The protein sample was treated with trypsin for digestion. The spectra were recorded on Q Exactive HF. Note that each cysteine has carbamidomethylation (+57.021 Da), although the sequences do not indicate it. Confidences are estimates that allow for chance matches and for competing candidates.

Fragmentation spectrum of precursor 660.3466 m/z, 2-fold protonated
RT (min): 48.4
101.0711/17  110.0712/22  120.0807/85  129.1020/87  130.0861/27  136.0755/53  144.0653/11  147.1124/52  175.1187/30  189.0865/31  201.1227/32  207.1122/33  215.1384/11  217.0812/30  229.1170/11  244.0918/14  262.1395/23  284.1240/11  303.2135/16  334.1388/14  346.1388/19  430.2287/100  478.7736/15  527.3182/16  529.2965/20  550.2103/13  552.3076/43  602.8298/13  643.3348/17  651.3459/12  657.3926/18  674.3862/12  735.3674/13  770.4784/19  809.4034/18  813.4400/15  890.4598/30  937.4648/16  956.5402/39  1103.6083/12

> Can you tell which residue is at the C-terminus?
K (lysine).

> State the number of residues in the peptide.
Residues: 12.

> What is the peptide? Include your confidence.
DTFGELKVPADK
Conf.: confident, 99%

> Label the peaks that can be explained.
147.1124 → y1 +K
262.1395 → y2 +D
430.2287 → y4 +PA
529.2965 → y5 +V
657.3926 → y6 +K
770.4784 → y7 +L
956.5402 → y9 +GE
478.7736 → y9^2
1103.6083 → y10 +F
552.3076 → y10^2
602.8298 → y11^2 +T
217.0812 → b2 +DT
550.2103 → b5 +FGE
890.4598 → b8 +LKV
129.1020 → y1-H2O
130.0861 → y1-NH3
346.1388 → b3-H2O
189.0865 → a2
651.3459 → precursor-H2O^2
284.1240 → int(PAD)
334.1388 → int(FGE)
120.0807 → immonium F

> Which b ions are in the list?
b2, b5 and b8.

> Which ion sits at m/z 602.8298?
That's y11^2 at m/z 602.8298, in other words the last 11 residues (TFGELKVPADK), charge 2+.

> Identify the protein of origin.
fumarate hydratase (A0A7M7TBK3), residues 52 to 63 (shared; other genes: 2).